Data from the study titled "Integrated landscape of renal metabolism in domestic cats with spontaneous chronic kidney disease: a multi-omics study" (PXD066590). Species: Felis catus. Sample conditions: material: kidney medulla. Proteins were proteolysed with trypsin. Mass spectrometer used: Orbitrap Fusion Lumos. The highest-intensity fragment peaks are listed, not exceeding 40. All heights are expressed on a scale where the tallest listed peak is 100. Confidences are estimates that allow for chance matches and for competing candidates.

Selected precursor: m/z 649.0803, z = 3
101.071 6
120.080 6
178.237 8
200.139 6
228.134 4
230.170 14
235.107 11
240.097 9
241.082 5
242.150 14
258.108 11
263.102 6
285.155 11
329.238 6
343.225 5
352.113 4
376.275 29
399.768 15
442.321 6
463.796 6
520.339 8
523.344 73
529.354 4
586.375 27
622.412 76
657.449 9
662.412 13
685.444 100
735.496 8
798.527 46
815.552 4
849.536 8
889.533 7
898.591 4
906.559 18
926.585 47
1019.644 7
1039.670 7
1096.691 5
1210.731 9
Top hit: [TMT6plex]-VISGVLQLGNIVFK[TMT6plex] 0.99
Mods: a TMT 6/10/11-plex tag on the N-terminus and a TMT 6/10/11-plex tag on K14; Calculated monoisotopic mass: 1944.2178 Da; Share of listed intensity explained: 84%; Bond coverage: 13 of 13; Organism: Felis catus; Measured neutral mass: 1944.219 Da; Order taken from the database: none
Peaks accounted for: 101.071: immonium Q | 120.080: immonium F | 200.139: NI-CO internal | 228.134: NI internal | 230.170: cleaved tag | 242.150: LQ internal | 285.155: LGN internal | 329.238: b1+ | 376.275: y1+ | 442.321: b2+ | 523.344: y2+ | 529.354: b3+ | 586.375: b4+ | 622.412: y3+ | 657.449: a5+ | 685.444: b5+ | 735.496: y4+ | 798.527: b6+ | 849.536: y5+ | 889.533: y6-NH3+ | 898.591: a7+ | 906.559: y6+ | 926.585: b7+ | 1019.644: y7+ | 1039.670: b8+ | 1096.691: b9+ | 1210.731: b10+